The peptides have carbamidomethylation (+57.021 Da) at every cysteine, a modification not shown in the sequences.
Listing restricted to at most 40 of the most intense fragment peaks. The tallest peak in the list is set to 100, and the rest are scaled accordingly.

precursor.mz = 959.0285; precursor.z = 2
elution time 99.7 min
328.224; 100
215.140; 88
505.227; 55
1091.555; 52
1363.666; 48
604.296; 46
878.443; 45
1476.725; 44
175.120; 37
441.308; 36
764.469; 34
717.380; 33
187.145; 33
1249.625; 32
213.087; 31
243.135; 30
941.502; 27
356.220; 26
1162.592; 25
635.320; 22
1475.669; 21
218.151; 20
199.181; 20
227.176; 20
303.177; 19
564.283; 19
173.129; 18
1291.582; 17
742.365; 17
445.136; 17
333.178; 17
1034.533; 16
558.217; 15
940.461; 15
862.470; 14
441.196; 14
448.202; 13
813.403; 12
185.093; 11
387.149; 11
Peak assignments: 218.15 (y2 +AK), 564.28 (y5 +SQM), 635.32 (y6 +A), 878.44 (y9 +GSV), 1034.53 (y11 +GV), 1091.56 (y12 +G), 1162.59 (y13 +A), 1249.63 (y14 +S), 1363.67 (y15 +N), 215.14 (b2 +TL), 328.22 (b3 +L), 441.31 (b4 +I), 187.15 (a2), 199.18 (int(LL-CO)), 227.18 (int(LL))
Matches:
  TLLIINSAGGVGSVASQMAK - 99%
PTMs: none | Theoretical neutral mass: 1916.0401 Da | Matched intensity: 49% | Backbone bonds with an ion: 12 of 19 | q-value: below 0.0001

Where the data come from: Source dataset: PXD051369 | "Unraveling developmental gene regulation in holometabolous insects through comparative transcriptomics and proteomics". Material from Bombyx mori was analysed. Sample details: material: whole animal; time: pupa, day 3 post-pupation; stage: pupa. The digestion used trypsin. Acquisition details: instrument Orbitrap Exploris 480, fragmentation HCD.